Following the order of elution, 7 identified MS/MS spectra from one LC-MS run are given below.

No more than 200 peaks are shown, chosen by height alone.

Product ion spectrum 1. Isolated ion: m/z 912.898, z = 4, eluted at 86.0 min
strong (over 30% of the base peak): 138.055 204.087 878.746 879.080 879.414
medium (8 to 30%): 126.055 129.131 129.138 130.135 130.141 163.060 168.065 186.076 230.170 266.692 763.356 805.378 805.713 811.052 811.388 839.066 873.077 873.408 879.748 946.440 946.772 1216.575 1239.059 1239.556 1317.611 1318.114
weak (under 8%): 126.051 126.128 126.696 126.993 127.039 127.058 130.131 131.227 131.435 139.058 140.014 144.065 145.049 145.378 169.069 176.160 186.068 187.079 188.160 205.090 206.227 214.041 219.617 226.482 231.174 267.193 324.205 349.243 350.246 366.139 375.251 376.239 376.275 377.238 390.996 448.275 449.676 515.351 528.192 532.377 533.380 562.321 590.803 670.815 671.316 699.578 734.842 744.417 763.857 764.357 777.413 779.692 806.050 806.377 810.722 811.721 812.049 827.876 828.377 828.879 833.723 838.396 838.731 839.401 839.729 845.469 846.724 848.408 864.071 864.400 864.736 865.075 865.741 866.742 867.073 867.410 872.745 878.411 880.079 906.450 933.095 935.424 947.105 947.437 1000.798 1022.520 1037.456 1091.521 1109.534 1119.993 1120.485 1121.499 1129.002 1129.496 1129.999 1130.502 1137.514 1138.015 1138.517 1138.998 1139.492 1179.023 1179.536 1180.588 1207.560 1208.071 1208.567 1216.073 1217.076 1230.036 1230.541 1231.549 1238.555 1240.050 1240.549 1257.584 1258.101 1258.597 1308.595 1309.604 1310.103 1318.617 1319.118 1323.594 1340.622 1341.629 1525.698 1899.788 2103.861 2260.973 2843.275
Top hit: [+229.1629]-FAN[+1216.4229]NTEGQC[+57.0215]GTC[+57.0215]TNDRK[+229.1629] with an M+1 precursor - high, 90%
Calculated monoisotopic mass: 3646.5651 Da
Share of listed intensity explained: 70%
Backbone bonds with an ion: 13 of 16
Observed mass: 3647.563 Da (M+1 peak)
Fragment annotation:
Y1(3+) isotope 879.080
Y1(3+) 878.746
HexNAc oxonium 204.087
HexNAc fragment oxonium 138.055
Y1(3+) 2nd isotope 879.414
Y0(3+) isotope 811.388
HexNAc-2H2O oxonium 168.065
Y1(3+) 3rd isotope 879.748
HexNAc-H2O oxonium 186.076
Y0(3+) 811.052
y2(2+) 266.692
cleaved tag 230.170
reporter ion 129.131
reporter ion 130.141
Y1(2+) 1317.611
y11(2+) 763.356
reporter ion 129.138
Y1(2+) isotope 1318.114
Y0(2+) isotope 1216.575
reporter ion 130.135
b7-NH3 946.440
y11(2+) isotope 763.857
Y0(3+) 2nd isotope 811.721
Y0(2+) 1216.073
b1 377.238
HexHexNAc oxonium 366.139
Y0(2+) 2nd isotope 1217.076
y1 376.275
a1 349.243
y2 532.377
y13(2+) 878.411
HexNAc oxonium isotope 205.090
HexNAc fragment oxonium 144.065
b2 448.275
y9(2+) 670.815
Y1(2+) 2nd isotope 1318.617
y2(2+) isotope 267.193
reporter ion 126.128
y12(2+) 827.876
y11 1525.698
b10 isotope 1309.604
HexNAc fragment oxonium isotope 139.058
y4-NH3 744.417
y8(2+) 590.803
y9(2+) isotope 671.316
y12(2+) isotope 828.377
y9 1340.622
b7-NH3 isotope 947.437
Y1(2+) 3rd isotope 1319.118
y11(2+) 2nd isotope 764.357
b5 777.413
b15 1899.788
a1 isotope 350.246
y12(2+) 2nd isotope 828.879
y8 1180.588
y2 isotope 533.380
b6 906.450
y14(2+) 935.424
y6 1022.520
HexNAc-2H2O oxonium isotope 169.069
y5-NH3 845.469
y9-NH3 1323.594
b10 1308.595
Y0(3+) 3rd isotope 812.049
b8 1091.521
b3 562.321
y10(2+) 734.842
y9 isotope 1341.629
HexNAc-H2O oxonium isotope 187.079
Hex2HexNAc oxonium 528.192
y2-NH3 515.351
cleaved tag isotope 231.174
reporter ion 130.131

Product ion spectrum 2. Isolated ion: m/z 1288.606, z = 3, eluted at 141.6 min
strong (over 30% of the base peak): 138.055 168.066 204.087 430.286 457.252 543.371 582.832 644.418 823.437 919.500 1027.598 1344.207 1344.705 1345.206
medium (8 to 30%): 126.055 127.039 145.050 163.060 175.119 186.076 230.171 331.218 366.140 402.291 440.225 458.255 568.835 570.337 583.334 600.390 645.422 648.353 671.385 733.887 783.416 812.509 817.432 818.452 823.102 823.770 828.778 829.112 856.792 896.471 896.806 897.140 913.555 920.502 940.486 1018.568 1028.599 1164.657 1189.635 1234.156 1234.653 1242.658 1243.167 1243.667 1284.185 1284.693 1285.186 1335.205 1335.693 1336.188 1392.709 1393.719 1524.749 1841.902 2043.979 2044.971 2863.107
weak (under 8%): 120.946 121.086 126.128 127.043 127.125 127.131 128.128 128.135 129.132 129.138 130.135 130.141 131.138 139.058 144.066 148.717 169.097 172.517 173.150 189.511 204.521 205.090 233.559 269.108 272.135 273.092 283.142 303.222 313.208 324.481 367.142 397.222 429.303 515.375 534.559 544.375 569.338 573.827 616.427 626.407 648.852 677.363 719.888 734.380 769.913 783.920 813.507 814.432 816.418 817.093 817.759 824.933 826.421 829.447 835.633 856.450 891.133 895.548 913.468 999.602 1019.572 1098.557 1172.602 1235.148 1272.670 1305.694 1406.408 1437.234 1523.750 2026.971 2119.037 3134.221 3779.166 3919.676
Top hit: [+229.1629]-TVLTPATNHMGN[+1378.4757]VTFTIPANR with an M+1 precursor - high, 90%
Calculated monoisotopic mass: 3861.7915 Da
Share of listed intensity explained: 69%
Backbone bonds with an ion: 16 of 20
Observed mass: 3862.796 Da (M+1 peak)
Fragment annotation:
HexNAc oxonium 204.087
y4 457.252
HexNAc fragment oxonium 138.055
b4 644.418
Y1(2+) isotope 1344.705
b3 543.371
HexNAc-2H2O oxonium 168.066
Y1(2+) 1344.207
b2 430.286
y8 919.500
b9(2+) 582.832
Y1(2+) 2nd isotope 1345.206
b8 1027.598
HexNAc-H2O oxonium 186.076
b1 331.218
Y0(2+) isotope 1243.167
y7 818.452
b10(2+) 648.353
y6 671.385
Y0(3+) isotope 829.112
y4 isotope 458.255
b4 isotope 645.422
y5 570.337
Y1(3+) isotope 896.806
y4-NH3 440.225
Y0(3+) 828.778
Y0(2+) 2nd isotope 1243.667
y8 isotope 920.502
Y0(2+) 1242.658
b12(2+) 733.887
Y1(3+) 2nd isotope 897.140
b7 913.555
cleaved tag 230.171
b6 812.509
HexHexNAc oxonium 366.140
b8 isotope 1028.599
b13(2+) 783.416
y11 1189.635
Y1(3+) 896.471
y1 175.119
b9 1164.657
b9(2+) isotope 583.334
a2 402.291
y9 1018.568
a3 515.375
b13(2+) isotope 783.920
a1 303.222
b3 isotope 544.375
y11-NH3 1172.602
reporter ion 130.135
y9 isotope 1019.572
b10(2+) isotope 648.852
b4-H2O 626.407
y2-NH3 272.135
a8 999.602
Y0(3+) 2nd isotope 829.447
b9-H2O(2+) 573.827
b7-H2O 895.548
b14-H2O(2+) 824.933
HexNAc fragment oxonium 144.066
a4 616.427
reporter ion 129.132
b6 isotope 813.507
reporter ion 127.131
reporter ion 128.135
reporter ion 128.128
reporter ion 130.141
int. HM 269.108
int. PAN 283.142
HexNAc oxonium isotope 205.090
reporter ion 126.128
HexHexNAc oxonium isotope 367.142
int. PA 169.097
HexNAc fragment oxonium isotope 139.058
reporter ion 127.125
reporter ion 129.138
reporter ion 131.138

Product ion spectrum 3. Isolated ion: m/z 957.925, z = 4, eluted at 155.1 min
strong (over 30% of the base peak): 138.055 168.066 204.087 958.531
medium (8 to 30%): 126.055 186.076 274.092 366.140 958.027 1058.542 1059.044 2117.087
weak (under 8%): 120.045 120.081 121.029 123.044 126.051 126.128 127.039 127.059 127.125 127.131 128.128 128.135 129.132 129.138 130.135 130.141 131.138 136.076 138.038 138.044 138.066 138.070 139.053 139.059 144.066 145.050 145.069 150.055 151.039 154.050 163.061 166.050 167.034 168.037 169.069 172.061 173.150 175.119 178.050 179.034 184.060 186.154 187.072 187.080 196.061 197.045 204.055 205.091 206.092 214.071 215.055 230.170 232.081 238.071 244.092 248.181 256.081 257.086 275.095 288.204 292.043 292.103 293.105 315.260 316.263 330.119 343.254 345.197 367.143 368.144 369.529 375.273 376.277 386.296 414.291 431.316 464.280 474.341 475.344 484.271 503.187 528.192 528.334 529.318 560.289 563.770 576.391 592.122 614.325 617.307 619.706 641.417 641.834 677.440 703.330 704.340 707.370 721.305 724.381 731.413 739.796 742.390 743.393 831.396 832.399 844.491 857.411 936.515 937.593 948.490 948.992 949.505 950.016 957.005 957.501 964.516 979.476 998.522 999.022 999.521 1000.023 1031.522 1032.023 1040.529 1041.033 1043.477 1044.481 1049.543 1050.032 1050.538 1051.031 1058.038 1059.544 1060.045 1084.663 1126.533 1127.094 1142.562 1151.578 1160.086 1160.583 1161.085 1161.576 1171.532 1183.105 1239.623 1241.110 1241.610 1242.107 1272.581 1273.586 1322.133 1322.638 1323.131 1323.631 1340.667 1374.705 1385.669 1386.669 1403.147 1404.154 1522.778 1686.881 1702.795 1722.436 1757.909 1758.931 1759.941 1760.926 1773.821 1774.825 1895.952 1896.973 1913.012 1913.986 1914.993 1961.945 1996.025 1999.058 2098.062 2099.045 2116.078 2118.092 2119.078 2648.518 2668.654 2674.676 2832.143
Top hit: [+229.1629]-LAN[+1913.6770]LTQGEDQYYLR with an M+2 precursor - high, 90%
Calculated monoisotopic mass: 3825.6664 Da
Share of listed intensity explained: 69%
Backbone bonds with an ion: 8 of 13
Observed mass: 3827.671 Da (M+2 peak)
Fragment annotation:
HexNAc fragment oxonium 138.055
HexNAc oxonium 204.087
HexNAc-2H2O oxonium 168.066
HexHexNAc oxonium 366.140
NeuAc-H2O oxonium 274.092
HexNAc-H2O oxonium 186.076
Y1(2+) isotope 1059.044
Y1(2+) 1058.542
Y1 isotope 2117.087
y5 742.390
Y1 2116.078
cleaved tag 230.170
Y1(2+) 2nd isotope 1059.544
HexNAc fragment oxonium 144.066
Y2(2+) isotope 1160.583
Y1 2nd isotope 2118.092
NeuAc oxonium 292.103
reporter ion 127.125
HexNAc oxonium isotope 205.091
Y4(2+) isotope 1322.638
b1 343.254
Y2(2+) 1160.086
y5 isotope 743.393
Y3(2+) isotope 1241.610
HexHexNAc oxonium isotope 367.143
HexNAc-2H2O oxonium isotope 169.069
Y4(2+) 2nd isotope 1323.131
Y3(2+) 1241.110
Y2(2+) 2nd isotope 1161.085
reporter ion 129.138
Y4(2+) 1322.133
y1 175.119
reporter ion 129.132
a1 315.260
Y0 1913.012
Y1 3rd isotope 2119.078
y10 1272.581
reporter ion 126.128
reporter ion 128.128
HexNAc-H2O oxonium isotope 187.080
reporter ion 131.138
reporter ion 130.135
reporter ion 130.141
reporter ion 128.135
reporter ion 127.131
b2 414.291
y8 1043.477
NeuAc-H2O oxonium isotope 275.095
imm. Y 136.076
Y3(2+) 2nd isotope 1242.107
Y1(2+) 3rd isotope 1060.045
y6 857.411
y11 1385.669
Y4(2+) 3rd isotope 1323.631
y8 isotope 1044.481
y11 isotope 1386.669
int. DQ 244.092
y10 isotope 1273.586
HexHexNAc oxonium 2nd isotope 368.144
a1 isotope 316.263
NeuAc oxonium isotope 293.105
HexNAc oxonium 2nd isotope 206.092
HexNAc fragment oxonium isotope 145.069
int. GE 187.072

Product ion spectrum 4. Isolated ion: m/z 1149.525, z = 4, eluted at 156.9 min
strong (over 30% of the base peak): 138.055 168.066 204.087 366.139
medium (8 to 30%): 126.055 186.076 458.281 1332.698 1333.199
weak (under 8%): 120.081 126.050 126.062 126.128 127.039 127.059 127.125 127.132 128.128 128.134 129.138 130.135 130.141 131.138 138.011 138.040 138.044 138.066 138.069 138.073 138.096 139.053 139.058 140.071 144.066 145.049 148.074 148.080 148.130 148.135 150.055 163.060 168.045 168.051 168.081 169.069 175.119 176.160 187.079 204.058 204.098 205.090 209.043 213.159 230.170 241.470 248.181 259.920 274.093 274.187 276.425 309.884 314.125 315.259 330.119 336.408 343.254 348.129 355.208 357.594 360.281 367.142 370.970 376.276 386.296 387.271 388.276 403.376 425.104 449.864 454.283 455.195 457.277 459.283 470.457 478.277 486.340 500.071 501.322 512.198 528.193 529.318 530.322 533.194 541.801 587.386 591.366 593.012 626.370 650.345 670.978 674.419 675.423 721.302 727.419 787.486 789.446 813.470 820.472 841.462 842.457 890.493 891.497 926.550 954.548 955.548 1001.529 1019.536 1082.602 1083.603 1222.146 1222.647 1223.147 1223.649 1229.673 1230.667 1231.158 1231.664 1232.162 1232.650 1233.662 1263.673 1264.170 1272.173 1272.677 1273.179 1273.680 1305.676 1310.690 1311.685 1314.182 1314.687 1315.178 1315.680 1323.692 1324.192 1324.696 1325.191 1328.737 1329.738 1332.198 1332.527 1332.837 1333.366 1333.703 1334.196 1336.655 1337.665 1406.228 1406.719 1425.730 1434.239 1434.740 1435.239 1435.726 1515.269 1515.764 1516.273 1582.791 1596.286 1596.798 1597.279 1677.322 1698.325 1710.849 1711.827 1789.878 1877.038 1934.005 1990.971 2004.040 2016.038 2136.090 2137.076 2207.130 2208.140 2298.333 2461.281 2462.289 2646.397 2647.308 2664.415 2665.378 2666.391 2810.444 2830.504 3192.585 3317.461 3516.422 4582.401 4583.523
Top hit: [+229.1629]-LDAPTNLQFVNETDSTVLVR with an N-glycan of about 2134 Da, composition not settled - high, 90%
Observed mass: 4594.071 Da
Fragment annotation:
HexNAc fragment oxonium 138.055
HexNAc-2H2O oxonium 168.066
HexNAc oxonium 204.087
HexHexNAc oxonium 366.139
Y1(2+) 1332.698
HexNAc-H2O oxonium 186.076
Y1(2+) isotope 1333.199
b2 458.281
y6 674.419
Y1(2+) 2nd isotope 1333.703
Y0(2+) 1231.158
HexNAc fragment oxonium 144.066
b3 529.318
Y0(2+) isotope 1231.664
Y2(2+) 1434.239
HexHexNAc oxonium isotope 367.142
Y2(2+) isotope 1434.740
y1 175.119
cleaved tag 230.170
b6 841.462
HexNAc-2H2O oxonium isotope 169.069
b8 1082.602
Y1 2664.415
b7 954.548
Y3(2+) 1515.269
y6 isotope 675.423
y3 387.271
HexNAc oxonium isotope 205.090
Y3(2+) isotope 1515.764
y8 890.493
Y0(2+) 2nd isotope 1232.162
b1 343.254
Y4(2+) 1596.286
b10 1328.737
reporter ion 130.141
Y2(2+) 2nd isotope 1435.239
b9 1229.673
Hex2HexNAc oxonium 528.193
b2 isotope 459.283
b9 isotope 1230.667
reporter ion 131.138
Y4(2+) isotope 1596.798
reporter ion 128.134
b10 isotope 1329.738
HexNAc-H2O oxonium isotope 187.079
b3 isotope 530.322
a7 926.550
b8 isotope 1083.603
Y3(2+) 2nd isotope 1516.273
reporter ion 130.135
reporter ion 129.138
b7 isotope 955.548
y8 isotope 891.497
Y1(2+) 3rd isotope 1334.196
a6 813.470
reporter ion 127.125
reporter ion 128.128
reporter ion 126.128
reporter ion 127.132
y3 isotope 388.276
int. VL 213.159

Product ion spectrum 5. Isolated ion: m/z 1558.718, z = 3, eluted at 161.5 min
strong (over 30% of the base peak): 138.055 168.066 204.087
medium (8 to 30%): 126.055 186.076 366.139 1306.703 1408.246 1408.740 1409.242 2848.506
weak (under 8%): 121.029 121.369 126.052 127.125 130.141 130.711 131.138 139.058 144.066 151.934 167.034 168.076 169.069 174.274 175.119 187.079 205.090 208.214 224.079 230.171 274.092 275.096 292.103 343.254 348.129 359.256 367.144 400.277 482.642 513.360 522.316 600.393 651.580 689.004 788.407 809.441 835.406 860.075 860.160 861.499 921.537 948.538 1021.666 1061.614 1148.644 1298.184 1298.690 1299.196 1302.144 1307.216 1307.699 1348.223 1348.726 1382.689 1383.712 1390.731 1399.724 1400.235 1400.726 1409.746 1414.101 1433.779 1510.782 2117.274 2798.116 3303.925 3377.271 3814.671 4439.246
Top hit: [+229.1629]-LGLSFNSISAVDNGSLANTPHLR carrying about 2061 Da of N-glycan of unsettled composition, taking the precursor as the M+1 isotope peak - high, 90%
Observed mass: 4673.132 Da
Fragment annotation:
HexNAc fragment oxonium 138.055
HexNAc-2H2O oxonium 168.066
HexNAc oxonium 204.087
HexHexNAc oxonium 366.139
Y1(2+) isotope 1408.740
HexNAc-H2O oxonium 186.076
Y1(2+) 1408.246
Y1(2+) 2nd isotope 1409.242
Y0(2+) 1306.703
HexNAc fragment oxonium isotope 139.058
y4 522.316
cleaved tag 230.171
HexNAc fragment oxonium 144.066
Y0(2+) isotope 1307.216
Y1(2+) 3rd isotope 1409.746
b12 1433.779
b3 513.360
b9 1148.644
HexNAc oxonium isotope 205.090
b4 600.393
b7 948.538
b2 400.277
reporter ion 130.141
b1 343.254
HexHexNAc oxonium isotope 367.144
b8 1061.614
b6 861.499
y8 921.537
reporter ion 131.138
HexNAc-2H2O oxonium isotope 169.069
y1 175.119
HexNAc-H2O oxonium isotope 187.079
reporter ion 127.125

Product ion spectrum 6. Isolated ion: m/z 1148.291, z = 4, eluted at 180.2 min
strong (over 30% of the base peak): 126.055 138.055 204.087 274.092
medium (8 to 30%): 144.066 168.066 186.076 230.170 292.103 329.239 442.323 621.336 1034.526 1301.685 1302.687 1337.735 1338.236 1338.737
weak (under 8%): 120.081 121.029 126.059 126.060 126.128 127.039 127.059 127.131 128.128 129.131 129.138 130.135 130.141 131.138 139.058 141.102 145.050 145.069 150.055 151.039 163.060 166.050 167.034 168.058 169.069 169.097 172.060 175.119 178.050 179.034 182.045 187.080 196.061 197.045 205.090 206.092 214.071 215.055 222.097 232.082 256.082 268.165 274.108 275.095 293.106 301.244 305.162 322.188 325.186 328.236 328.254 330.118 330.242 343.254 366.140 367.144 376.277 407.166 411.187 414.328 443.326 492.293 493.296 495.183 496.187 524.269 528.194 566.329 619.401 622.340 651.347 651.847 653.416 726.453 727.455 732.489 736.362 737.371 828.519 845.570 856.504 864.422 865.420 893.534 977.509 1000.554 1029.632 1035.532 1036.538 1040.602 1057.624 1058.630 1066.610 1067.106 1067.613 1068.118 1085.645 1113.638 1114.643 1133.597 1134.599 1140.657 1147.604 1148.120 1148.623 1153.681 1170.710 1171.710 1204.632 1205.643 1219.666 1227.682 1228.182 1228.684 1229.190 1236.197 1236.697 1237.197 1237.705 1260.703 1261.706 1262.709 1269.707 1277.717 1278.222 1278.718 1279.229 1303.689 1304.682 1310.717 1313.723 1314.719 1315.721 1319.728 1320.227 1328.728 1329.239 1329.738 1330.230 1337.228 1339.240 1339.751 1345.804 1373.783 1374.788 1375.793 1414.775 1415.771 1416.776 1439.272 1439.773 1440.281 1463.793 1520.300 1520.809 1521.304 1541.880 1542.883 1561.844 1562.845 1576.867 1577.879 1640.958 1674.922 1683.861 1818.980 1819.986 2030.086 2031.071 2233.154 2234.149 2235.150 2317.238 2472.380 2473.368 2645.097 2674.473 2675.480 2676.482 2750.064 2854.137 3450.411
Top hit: [+229.1629]-VLPN[+2116.7564]GSLFLPAVGIQDEGIFR with an M+2 precursor - high, 90%
Calculated monoisotopic mass: 4587.1351 Da
Share of listed intensity explained: 72%
Backbone bonds with an ion: 16 of 20
Observed mass: 4589.135 Da (M+2 peak)
Fragment annotation:
HexNAc oxonium 204.087
HexNAc fragment oxonium 138.055
NeuAc-H2O oxonium 274.092
HexNAc-H2O oxonium 186.076
HexNAc-2H2O oxonium 168.066
y12 1301.685
Y1(2+) isotope 1338.236
Y1(2+) 1337.735
b2 442.323
y12 isotope 1302.687
b1 329.239
Y1(2+) 2nd isotope 1338.737
HexNAc fragment oxonium 144.066
NeuAc oxonium 292.103
y5 621.336
y9 1034.526
cleaved tag 230.170
Y0(2+) isotope 1236.697
HexNAc oxonium isotope 205.090
HexHexNAc oxonium 366.140
Y1(2+) 3rd isotope 1339.240
y4 492.293
y12 2nd isotope 1303.689
a1 301.244
Y0(2+) 1236.197
Y2(2+) isotope 1439.773
y9 isotope 1035.532
Y2(2+) 1439.272
b2 isotope 443.326
y13 isotope 1415.771
y10 1133.597
Y2(2+) 2nd isotope 1440.281
HexNAc fragment oxonium isotope 139.058
NeuAc-H2O oxonium isotope 275.095
Y0(2+) 2nd isotope 1237.197
y7 864.422
y13 1414.775
int. PA 169.097
y5 isotope 622.340
reporter ion 128.128
y1 175.119
Y1 isotope 2675.480
y6 736.362
reporter ion 129.138
HexNAc-H2O oxonium isotope 187.080
Y1 2nd isotope 2676.482
reporter ion 127.131
y14 1561.844
Y1 2674.473
reporter ion 129.131
b9 1170.710
y10 isotope 1134.599
y11 1204.632
y14 isotope 1562.845
y8 977.509
b9 isotope 1171.710
imm. F 120.081
b1 isotope 330.242
Y3(2+) 1520.300
y12(2+) 651.347
reporter ion 130.135
y2 322.188
a2 414.328
HexNAc-2H2O oxonium isotope 169.069
y15 1674.922
Y3(2+) 2nd isotope 1521.304
b9-NH3 1153.681
int. PAV 268.165
reporter ion 131.138
int. LPN 325.186
b7-NH3 893.534
NeuAc oxonium isotope 293.106
y7 isotope 865.420
HexHexNAc oxonium isotope 367.144
Y0(2+) 3rd isotope 1237.705
y12 3rd isotope 1304.682
y6 isotope 737.371
HexNAc fragment oxonium isotope 145.069
int. PA-CO 141.102
reporter ion 126.128
int. PAVGIQ 566.329
y9 2nd isotope 1036.538
y12(2+) isotope 651.847
y13 2nd isotope 1416.776
Y3(2+) isotope 1520.809
reporter ion 130.141
y11 isotope 1205.643
HexNAc oxonium 2nd isotope 206.092
y4 isotope 493.296

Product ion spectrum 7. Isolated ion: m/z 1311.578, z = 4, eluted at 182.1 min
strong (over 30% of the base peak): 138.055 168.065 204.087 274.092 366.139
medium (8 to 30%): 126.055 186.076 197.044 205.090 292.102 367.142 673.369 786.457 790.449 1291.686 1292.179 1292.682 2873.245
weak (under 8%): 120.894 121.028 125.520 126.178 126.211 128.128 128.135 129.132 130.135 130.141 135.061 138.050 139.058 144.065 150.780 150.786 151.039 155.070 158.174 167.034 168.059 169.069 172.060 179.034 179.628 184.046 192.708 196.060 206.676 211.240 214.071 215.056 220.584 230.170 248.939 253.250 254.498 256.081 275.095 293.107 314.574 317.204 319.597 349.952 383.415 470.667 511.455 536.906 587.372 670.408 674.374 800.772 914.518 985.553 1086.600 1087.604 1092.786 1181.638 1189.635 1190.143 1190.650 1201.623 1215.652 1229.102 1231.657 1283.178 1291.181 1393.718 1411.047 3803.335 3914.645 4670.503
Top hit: [+229.1629]-SVQEIQATFFYFTPNK[+229.1629] plus an N-glycan near 2864 Da; its composition is open, taking the precursor as the M+1 isotope peak - high, 90%
Observed mass: 5242.283 Da
Fragment annotation:
HexNAc oxonium 204.087
HexNAc fragment oxonium 138.055
HexNAc-2H2O oxonium 168.065
HexHexNAc oxonium 366.139
HexNAc-H2O oxonium 186.076
HexHexNAc oxonium isotope 367.142
HexNAc oxonium isotope 205.090
b4 673.369
b5 786.457
HexNAc fragment oxonium 144.065
Y1(2+) 1291.181
b7 985.553
cleaved tag 230.170
b6 914.518
HexNAc-2H2O oxonium isotope 169.069
HexNAc fragment oxonium isotope 139.058
b8 1086.600
reporter ion 130.141
b9-H2O 1215.652
b8 isotope 1087.604
b4 isotope 674.374
Y0(2+) 1189.635
y3 587.372
b1 317.204
y4-H2O 670.408
reporter ion 128.128
reporter ion 130.135
reporter ion 129.132
reporter ion 128.135

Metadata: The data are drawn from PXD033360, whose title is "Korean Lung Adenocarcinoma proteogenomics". The specimen is from Homo sapiens. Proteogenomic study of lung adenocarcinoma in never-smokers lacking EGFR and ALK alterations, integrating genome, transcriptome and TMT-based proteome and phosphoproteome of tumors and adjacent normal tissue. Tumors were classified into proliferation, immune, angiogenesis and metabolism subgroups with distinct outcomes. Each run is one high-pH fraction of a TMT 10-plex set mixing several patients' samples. The digesting enzyme was trypsin. Note that the data were acquired on Q Exactive with HCD fragmentation.